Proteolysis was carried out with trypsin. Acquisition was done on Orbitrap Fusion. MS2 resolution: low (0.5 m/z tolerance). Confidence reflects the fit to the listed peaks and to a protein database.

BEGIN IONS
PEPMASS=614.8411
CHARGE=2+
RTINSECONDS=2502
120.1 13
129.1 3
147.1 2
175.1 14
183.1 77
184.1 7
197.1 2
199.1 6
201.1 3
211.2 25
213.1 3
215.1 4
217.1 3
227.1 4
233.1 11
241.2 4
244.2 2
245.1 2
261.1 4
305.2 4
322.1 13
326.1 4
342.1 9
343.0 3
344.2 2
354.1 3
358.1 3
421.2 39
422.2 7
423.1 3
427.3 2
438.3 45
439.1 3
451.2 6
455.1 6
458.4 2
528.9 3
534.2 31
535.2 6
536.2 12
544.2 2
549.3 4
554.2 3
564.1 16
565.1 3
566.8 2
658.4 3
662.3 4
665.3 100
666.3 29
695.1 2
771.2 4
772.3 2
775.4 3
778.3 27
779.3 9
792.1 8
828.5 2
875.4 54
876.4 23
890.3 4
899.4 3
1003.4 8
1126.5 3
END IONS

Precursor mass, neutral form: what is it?
Multiplying (m/z − 1.00728) by 2 gives a neutral mass of 1227.668 Da.

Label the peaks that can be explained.
y1 +R 175.1, y2 +F 322.1, y3 +V 421.2, y4 +I 534.2, y5 +M 665.3, y6 +I 778.3, y7 +P 875.4, y7++ 438.3, b3 +[-17.0265]-QEI 354.1, b4 +P 451.2, b5 +I 564.1, b6 +M 695.1, b8-NH3 890.3, a2 213.1, a3 326.1, a5 536.2, Imm-F 120.1, y3 iso1 422.2, y4 iso1 535.2, b5 iso1 565.1, y5 iso1 666.3, y6 iso1 779.3, y7 iso1 876.4

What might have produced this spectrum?
[-17.0265]-QEIPIMIVFR
ID confidence: 99%
Other candidates: n/a

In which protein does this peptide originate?
DNA-directed RNA polymerase II subunit RPB2 (Polr2B, P08266, Drosophila melanogaster), residues 266 to 275.